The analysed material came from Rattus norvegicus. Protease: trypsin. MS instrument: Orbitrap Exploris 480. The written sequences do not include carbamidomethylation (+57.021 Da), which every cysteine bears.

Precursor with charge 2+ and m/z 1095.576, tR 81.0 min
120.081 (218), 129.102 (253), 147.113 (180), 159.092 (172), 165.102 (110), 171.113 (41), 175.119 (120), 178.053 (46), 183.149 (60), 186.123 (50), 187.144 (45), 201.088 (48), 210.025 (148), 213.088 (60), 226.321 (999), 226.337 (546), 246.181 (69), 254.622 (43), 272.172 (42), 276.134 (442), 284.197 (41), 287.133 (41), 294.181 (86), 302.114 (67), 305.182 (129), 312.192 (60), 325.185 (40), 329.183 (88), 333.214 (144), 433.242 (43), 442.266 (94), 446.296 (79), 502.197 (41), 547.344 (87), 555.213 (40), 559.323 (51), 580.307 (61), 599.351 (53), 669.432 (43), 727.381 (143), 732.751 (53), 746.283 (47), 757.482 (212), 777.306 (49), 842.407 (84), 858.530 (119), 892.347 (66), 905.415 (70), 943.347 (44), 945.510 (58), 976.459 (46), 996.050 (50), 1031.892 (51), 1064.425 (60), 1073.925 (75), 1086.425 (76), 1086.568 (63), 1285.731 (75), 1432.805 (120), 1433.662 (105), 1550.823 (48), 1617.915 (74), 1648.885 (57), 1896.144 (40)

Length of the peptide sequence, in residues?
20 residues in total.

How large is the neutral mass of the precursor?
It comes to 2189.137 Da, via (m/z − 1.00728) × 2.

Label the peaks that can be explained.
120.08 imm. F; 129.10 y1-H2O; 147.11 y1; 159.09 imm. W; 201.09 b2; 246.18 y2; 294.18 int(ITP-H2O); 312.19 int(ITP); 333.21 y3; 446.30 y4; 502.20 b4; 547.34 y5; 555.21 b5-H2O; 757.48 y7; 858.53 y8; 905.42 b8; 976.46 b9; 1086.57 parent-H2O++; 1285.73 y12; 1432.81 y13; 1433.66 b13; 1617.92 y15

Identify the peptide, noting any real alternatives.
EAWDAGKFANEITPITISVK
Probability correct: 99%
Runners-up: none close

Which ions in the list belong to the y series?
y1, y2, y3, y4, y5, y7, y8, y12, y13 and y15.